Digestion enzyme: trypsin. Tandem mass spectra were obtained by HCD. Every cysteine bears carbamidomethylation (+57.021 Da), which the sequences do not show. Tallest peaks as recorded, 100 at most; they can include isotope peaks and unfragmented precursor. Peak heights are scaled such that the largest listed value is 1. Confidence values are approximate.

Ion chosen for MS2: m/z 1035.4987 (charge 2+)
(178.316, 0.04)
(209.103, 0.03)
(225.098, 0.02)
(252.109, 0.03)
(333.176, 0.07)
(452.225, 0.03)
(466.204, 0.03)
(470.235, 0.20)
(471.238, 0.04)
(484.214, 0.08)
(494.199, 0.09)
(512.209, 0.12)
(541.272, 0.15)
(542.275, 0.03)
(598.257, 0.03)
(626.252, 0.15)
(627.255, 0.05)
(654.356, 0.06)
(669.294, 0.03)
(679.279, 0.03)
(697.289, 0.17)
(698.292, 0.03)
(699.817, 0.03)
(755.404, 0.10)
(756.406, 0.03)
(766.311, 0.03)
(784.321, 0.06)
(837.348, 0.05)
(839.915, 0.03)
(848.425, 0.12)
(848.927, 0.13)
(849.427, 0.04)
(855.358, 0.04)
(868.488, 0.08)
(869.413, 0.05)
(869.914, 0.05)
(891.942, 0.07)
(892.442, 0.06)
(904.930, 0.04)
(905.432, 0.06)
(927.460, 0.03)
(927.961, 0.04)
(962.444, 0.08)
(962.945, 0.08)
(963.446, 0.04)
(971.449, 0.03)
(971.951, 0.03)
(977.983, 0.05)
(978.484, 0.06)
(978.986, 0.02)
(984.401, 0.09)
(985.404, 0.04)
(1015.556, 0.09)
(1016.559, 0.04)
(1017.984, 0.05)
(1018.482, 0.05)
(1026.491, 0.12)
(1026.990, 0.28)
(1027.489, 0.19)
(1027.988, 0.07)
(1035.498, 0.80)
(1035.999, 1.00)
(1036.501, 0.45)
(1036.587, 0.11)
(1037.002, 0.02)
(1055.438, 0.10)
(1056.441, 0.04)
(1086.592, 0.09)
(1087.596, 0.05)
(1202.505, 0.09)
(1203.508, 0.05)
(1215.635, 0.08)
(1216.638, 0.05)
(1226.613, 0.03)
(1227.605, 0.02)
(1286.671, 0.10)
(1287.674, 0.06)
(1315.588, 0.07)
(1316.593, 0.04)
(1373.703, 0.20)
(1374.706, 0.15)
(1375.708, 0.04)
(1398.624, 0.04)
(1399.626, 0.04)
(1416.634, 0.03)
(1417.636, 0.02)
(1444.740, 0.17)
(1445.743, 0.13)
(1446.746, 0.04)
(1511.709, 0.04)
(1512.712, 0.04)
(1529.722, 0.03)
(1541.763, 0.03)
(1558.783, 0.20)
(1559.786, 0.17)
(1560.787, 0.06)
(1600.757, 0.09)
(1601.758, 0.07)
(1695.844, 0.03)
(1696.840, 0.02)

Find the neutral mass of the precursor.
First m/z − 1.00728, then × 2: 2068.983 Da.

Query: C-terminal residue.
Lysine, symbol K.

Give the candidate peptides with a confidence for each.
1) DTASHNASAEAFLTLAHADK (very high)

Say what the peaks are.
[(1035.999, "parent++ isotope"), (1035.498, "parent++"), (1036.501, "parent++ 2nd isotope"), (1026.990, "parent-NH3++"), (1373.703, "y13+"), (1558.783, "y15+"), (470.235, "y4+"), (1027.489, "parent-NH3++ isotope"), (1444.740, "y14+"), (697.289, "b7+"), (1559.786, "y15+ isotope"), (626.252, "b6+"), (541.272, "y5+"), (1374.706, "y13+ isotope"), (848.927, "y16++ isotope"), (1445.743, "y14+ isotope"), (1026.491, "parent-H2O++"), (512.209, "b5+"), (848.425, "y16++"), (755.404, "y7+"), (1055.438, "b11+"), (1286.671, "y12+"), (1600.757, "b16+"), (984.401, "b10+"), (494.199, "b5-H2O+"), (1202.505, "b12+"), (1086.592, "y10+"), (1015.556, "y9+"), (868.488, "y8+"), (484.214, "a5+"), (1215.635, "y11+"), (962.945, "b19++ isotope"), (962.444, "b19++"), (1027.988, "parent-NH3++ 2nd isotope"), (1601.758, "b16+ isotope"), (1315.588, "b13+"), (333.176, "y3+"), (891.942, "y17++"), (654.356, "y6+"), (784.321, "b8+"), (892.442, "y17++ isotope"), (978.484, "y19++ isotope"), (905.432, "b18++ isotope"), (1287.674, "y12+ isotope"), (1560.787, "y15+ 2nd isotope"), (1087.596, "y10+ isotope"), (977.983, "y19++"), (1216.638, "y11+ isotope"), (869.413, "b17++"), (627.255, "b6+ isotope"), (869.914, "b17++ isotope"), (837.348, "b9-H2O+"), (1203.508, "b12+ isotope"), (904.930, "b18++"), (855.358, "b9+"), (1446.746, "y14+ 2nd isotope"), (1056.441, "b11+ isotope"), (1511.709, "b15-H2O+"), (1016.559, "y9+ isotope"), (963.446, "b19++ 2nd isotope"), (1316.593, "b13+ isotope"), (849.427, "y16++ 2nd isotope"), (1512.712, "b15-H2O+ isotope"), (985.404, "b10+ isotope"), (1398.624, "b14-H2O+"), (1375.708, "y13+ 2nd isotope"), (471.238, "y4+ isotope"), (927.961, "y18++ isotope"), (1399.626, "b14-H2O+ isotope"), (756.406, "y7+ isotope"), (766.311, "b8-H2O+"), (699.817, "b14-H2O++"), (209.103, "AH internal"), (698.292, "b7+ isotope"), (1529.722, "b15+"), (839.915, "y16-NH3++"), (669.294, "a7+"), (927.460, "y18++"), (452.225, "y4-H2O+"), (542.275, "y5+ isotope"), (1416.634, "b14+"), (598.257, "a6+"), (252.109, "HN internal"), (679.279, "b7-H2O+"), (1541.763, "y15-NH3+"), (1695.844, "y16+"), (1417.636, "b14+ isotope"), (1037.002, "parent++ 3rd isotope"), (978.986, "y19++ 2nd isotope"), (225.098, "SH internal"), (1696.840, "y16+ isotope")]

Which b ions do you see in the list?
b5, b6, b7, b8, b9, b10, b11, b12, b13, b14, b15, b16, b17, b18 and b19.